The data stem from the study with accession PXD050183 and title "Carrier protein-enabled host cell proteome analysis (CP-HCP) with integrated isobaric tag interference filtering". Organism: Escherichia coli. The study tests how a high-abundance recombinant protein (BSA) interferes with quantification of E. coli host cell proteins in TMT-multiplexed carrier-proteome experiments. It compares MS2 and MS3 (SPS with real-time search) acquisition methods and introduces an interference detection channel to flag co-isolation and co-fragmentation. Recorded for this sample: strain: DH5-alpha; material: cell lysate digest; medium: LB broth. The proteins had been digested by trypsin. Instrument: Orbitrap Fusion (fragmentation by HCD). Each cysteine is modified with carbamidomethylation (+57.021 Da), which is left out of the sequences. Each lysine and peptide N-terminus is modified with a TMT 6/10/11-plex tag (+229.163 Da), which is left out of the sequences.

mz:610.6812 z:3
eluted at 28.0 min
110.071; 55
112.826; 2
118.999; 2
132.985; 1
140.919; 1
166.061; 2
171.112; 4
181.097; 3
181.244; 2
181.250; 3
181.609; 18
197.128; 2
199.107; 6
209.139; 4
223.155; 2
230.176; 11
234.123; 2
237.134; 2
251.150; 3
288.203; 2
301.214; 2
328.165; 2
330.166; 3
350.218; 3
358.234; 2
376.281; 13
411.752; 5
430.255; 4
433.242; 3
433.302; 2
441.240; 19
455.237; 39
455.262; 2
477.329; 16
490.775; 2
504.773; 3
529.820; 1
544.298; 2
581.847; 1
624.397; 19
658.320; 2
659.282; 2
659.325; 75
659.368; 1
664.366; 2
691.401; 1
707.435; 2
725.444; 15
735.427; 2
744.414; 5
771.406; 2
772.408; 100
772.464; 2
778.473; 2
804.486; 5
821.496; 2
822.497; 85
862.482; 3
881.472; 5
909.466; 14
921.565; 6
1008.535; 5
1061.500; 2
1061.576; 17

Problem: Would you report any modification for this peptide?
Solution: The answer is no.

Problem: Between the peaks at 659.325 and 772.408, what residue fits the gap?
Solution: The match is leucine or isoleucine (L/I): gap 113.083, residue mass 113.084.

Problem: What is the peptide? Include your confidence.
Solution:
#1 AENDLHVPTFTK	0.99

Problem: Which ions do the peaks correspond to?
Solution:
Imm-H 110.071
internal-PT-CO 171.112
internal-PT-H2O 181.097
internal-VP 197.128
internal-PT 199.107
internal-HV-CO 209.139
internal-LH-CO 223.155
internal-HV 237.134
internal-LH 251.150
b(1) 301.214
y(1) 376.281
y(5) 2+ 411.752
b(2) 430.255
b(6) 2+ 455.237
y(2) 477.329
b(7) 2+ 504.773
y(7) 2+ 529.820
b(3) 544.298
y(3) 624.397
b(4) 659.325
y(4)-H2O 707.435
y(4) 725.444
a(5) 744.414
b(5) 772.408
y(5)-H2O 804.486
y(5) 822.497
a(6) 881.472
b(6) 909.466
y(6) 921.565
b(7) 1008.535

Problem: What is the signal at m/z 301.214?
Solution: It is b(1) at m/z 301.214: the first residue (A), charge 1+.

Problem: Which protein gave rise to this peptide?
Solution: NADH-quinone oxidoreductase subunit C/D (nuoC, Q8XCW9), residues 118 to 129.

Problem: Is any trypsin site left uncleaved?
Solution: No missed cleavages.

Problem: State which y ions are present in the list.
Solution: y1, y2, y3, y4, y5, y6 and y7.